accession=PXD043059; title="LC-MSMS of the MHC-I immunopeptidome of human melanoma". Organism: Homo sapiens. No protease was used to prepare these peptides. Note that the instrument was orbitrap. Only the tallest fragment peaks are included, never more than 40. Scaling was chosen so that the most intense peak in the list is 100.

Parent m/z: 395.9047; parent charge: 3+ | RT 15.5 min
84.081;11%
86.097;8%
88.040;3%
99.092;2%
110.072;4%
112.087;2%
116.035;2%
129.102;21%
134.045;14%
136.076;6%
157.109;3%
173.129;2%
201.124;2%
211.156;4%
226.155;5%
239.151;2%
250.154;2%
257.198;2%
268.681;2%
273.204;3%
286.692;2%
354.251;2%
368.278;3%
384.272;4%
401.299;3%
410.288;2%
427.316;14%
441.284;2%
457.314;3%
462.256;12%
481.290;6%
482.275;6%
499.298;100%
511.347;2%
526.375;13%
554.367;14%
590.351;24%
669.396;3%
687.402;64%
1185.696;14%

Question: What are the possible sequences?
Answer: RVKDPKKSLD (99%)

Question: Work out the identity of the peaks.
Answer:
imm. K-NH3	84.081
imm. L/I	86.097
imm. D	88.040
imm. R-NH3	112.087
y1-H2O	116.035
y1	134.045
internal SL-CO	173.129
internal SL	201.124
internal PK	226.155
b2-NH3	239.151
b4²⁺	250.154
internal KK	257.198
internal PKK	354.251
b3	384.272
internal PKKS	441.284
internal KKSL	457.314
y4	462.256
b4-H2O	481.290
b4-NH3	482.275
b4	499.298
internal PKKSL	554.367
y5	590.351
y6-H2O	669.396
y6	687.402
parent	1185.696

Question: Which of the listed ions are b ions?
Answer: b3 and b4.

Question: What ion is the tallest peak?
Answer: At m/z 499.298 the ion is b4, which denotes the first 4 residues (RVKD), charge 1+.

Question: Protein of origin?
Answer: Lactoylglutathione lyase (GLO1, Q04760), residues 38 to 47.

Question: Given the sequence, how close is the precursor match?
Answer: m/z (calc) = 395.9032; error = +3.8 ppm.